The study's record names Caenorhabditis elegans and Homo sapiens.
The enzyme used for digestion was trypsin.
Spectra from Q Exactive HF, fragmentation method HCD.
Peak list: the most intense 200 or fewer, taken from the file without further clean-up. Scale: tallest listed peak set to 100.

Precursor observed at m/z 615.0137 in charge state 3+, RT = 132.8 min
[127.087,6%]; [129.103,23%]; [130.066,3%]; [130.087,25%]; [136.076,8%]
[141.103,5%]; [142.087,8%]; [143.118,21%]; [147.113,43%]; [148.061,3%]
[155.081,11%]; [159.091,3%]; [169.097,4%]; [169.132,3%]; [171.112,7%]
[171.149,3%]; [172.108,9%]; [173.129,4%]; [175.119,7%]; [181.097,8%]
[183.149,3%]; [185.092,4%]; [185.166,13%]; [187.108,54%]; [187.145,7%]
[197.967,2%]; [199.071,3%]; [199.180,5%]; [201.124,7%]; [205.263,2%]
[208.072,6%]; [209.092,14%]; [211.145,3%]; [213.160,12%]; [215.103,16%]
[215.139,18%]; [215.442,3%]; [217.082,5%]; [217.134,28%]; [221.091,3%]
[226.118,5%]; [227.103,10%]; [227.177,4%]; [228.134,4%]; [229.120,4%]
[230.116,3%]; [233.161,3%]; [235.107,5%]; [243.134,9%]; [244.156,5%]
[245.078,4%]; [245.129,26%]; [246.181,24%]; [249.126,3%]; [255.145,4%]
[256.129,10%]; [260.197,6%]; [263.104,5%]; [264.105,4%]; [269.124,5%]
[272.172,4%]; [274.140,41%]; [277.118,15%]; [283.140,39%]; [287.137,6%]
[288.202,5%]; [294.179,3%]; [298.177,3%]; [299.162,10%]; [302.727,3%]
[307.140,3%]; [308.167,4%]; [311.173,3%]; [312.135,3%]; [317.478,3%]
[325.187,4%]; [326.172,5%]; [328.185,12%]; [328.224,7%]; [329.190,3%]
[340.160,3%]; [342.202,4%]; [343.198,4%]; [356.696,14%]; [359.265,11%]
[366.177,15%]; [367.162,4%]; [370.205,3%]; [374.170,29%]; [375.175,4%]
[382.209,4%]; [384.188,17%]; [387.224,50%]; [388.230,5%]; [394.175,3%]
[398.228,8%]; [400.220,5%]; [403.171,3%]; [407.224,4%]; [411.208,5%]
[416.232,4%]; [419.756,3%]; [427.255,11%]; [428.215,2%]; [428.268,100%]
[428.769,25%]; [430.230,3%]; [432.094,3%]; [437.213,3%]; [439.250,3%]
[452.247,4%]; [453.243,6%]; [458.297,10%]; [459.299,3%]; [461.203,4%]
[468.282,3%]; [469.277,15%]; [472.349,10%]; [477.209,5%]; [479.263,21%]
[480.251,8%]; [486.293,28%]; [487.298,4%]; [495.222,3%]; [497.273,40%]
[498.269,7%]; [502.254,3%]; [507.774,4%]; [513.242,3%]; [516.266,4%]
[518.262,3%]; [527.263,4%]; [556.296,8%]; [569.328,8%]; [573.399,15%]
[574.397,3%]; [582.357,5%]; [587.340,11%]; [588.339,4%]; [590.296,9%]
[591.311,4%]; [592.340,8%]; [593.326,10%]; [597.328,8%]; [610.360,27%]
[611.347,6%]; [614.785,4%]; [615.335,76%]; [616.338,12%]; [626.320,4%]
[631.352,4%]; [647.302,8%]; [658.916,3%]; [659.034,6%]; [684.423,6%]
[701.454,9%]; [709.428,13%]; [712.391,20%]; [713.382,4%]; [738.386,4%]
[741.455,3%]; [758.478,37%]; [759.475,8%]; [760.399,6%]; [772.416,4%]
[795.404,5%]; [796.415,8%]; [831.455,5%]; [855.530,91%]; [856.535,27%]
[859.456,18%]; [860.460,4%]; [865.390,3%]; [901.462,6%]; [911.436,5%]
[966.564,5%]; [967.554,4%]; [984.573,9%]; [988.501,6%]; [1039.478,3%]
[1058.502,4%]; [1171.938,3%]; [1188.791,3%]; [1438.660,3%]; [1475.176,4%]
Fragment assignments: y1 +K = 147.113; y2 +V = 246.181; y3 +I = 359.265; y4 +L = 472.349; y5 +T = 573.399; y6 +Q = 701.454; y7 +G = 758.478; y8 +P = 855.530; y8²⁺ = 428.268; y9 +E = 984.573; b2 +SK[+58.0055] = 274.140; b3 +L = 387.224; b4 +V = 486.293; b6 +EP = 712.391; b6²⁺ = 356.696; b7 +F = 859.456; b7²⁺ = 430.230; b8 +E = 988.501; y1-H2O = 129.103; y1-NH3 = 130.087; y6-NH3 = 684.423; y7-NH3 = 741.455; y8-NH3²⁺ = 419.756; y9-H2O = 966.564; y9-NH3 = 967.554; b2-H2O = 256.129; b4-H2O = 468.282; b5-H2O = 597.328; a4 = 458.297; internal-PG-CO = 127.087; internal-PG = 155.081; internal-LV-CO = 185.166; internal-TL-CO = 187.145; internal-LI-CO = 199.180; internal-VE-CO = 201.124; internal-EP-H2O = 209.092; internal-LV = 213.160; internal-TL = 215.139; internal-PF-CO = 217.134; internal-EP = 227.103; internal-LI = 227.177; internal-VE = 229.120; internal-QT = 230.116; internal-PF = 245.129; internal-FE-CO = 249.126; internal-GQT-H2O = 269.124; internal-FE = 277.118; internal-PGQ = 283.140; internal-GQT = 287.137; internal-QTL-H2O = 325.187; internal-VEP = 326.172; internal-TLI = 328.224; internal-LVE = 342.202; internal-QTL = 343.198; internal-EPF = 374.170; internal-PGQT = 384.188; internal-GQTL = 400.220; internal-PGQTL = 497.273; internal-PGQTLI = 610.360; internal-EPF isotope = 375.175; b3 isotope = 388.230; y8²⁺ isotope = 428.769; a4 isotope = 459.299; b4 isotope = 487.298; y7 isotope = 759.475; y8 isotope = 856.535; b7 isotope = 860.460
Possible peptides:
#1 SK[+58.0055]LVEPFEPGQTLIVK (confidence 0.70)
Measured neutral mass: 1842.019 Da